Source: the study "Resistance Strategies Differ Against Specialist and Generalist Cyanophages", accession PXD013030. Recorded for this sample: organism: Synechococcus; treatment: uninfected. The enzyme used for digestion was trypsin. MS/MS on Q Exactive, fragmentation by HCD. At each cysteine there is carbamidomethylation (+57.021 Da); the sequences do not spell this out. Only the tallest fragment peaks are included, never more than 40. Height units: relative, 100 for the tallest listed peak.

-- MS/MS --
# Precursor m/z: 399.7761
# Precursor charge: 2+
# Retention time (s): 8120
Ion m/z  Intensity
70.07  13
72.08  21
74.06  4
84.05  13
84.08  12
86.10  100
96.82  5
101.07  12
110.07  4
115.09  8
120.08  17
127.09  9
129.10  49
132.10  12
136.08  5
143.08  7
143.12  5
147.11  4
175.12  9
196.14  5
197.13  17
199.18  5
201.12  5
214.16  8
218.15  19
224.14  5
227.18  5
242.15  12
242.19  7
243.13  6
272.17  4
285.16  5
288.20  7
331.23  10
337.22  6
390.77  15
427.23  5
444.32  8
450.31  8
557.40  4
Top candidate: QLLLLKA [near certain, 98%]
Molecular formula: C38H71N9O9
Calculated monoisotopic mass: 797.5375 Da
Bonds covered: 4 of 6
Precursor neutral mass: 797.538 Da
Assignments: 218.15 y2 | 331.23 y3 | 444.32 y4 | 557.40 y5 | 242.15 b2 | 201.12 y2-NH3 | 224.14 b2-H2O | 337.22 b3-H2O | 450.31 b4-H2O | 101.07 a1 | 214.16 a2 | 390.77 precursor-H2O++ | 199.18 internal LL-CO | 227.18 internal LL | 242.19 internal LK | 84.05 imm Q-NH3 | 84.08 imm K-NH3 | 86.10 imm L/I